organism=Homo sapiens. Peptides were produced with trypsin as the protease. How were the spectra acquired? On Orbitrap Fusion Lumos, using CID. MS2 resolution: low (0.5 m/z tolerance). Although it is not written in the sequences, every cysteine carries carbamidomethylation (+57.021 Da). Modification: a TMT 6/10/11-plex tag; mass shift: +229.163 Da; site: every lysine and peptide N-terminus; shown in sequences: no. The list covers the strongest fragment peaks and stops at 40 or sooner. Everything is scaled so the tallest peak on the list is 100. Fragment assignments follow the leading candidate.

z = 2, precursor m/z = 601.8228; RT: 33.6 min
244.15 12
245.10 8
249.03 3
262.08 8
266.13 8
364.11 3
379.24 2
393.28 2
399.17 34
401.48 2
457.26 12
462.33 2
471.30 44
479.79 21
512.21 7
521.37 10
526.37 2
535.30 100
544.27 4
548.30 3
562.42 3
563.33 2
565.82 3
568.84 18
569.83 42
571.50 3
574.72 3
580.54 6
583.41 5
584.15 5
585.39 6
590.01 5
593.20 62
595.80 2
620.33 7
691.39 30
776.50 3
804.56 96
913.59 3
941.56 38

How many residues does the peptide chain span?
A total of 8 residues.

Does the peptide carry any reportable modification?
None to report.

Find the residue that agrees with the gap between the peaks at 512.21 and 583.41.
With a residue mass of 71.04, alanine (A) matches the gap of 71.20.

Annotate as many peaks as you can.
535.30 b7^2+ | 804.56 b5 | 593.20 precursor-18^2+ | 471.30 b6^2+ | 941.56 b6 | 399.17 y3 | 691.39 b4 | 244.15 y2-18 | 521.37 b2 | 262.08 y2 | 512.21 y4 | 620.33 b3 | 583.41 y5 | 776.50 a5 | 913.59 a6 | 393.28 b1

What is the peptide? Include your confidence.
1. YQVAIHQD, 99%

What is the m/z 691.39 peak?
The peak at m/z 691.39 comes from b4, that is, the first 4 residues (YQVA), charge 1+.

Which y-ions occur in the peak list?
y2, y3, y4 and y5.

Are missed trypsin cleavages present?
Missed sites: 0.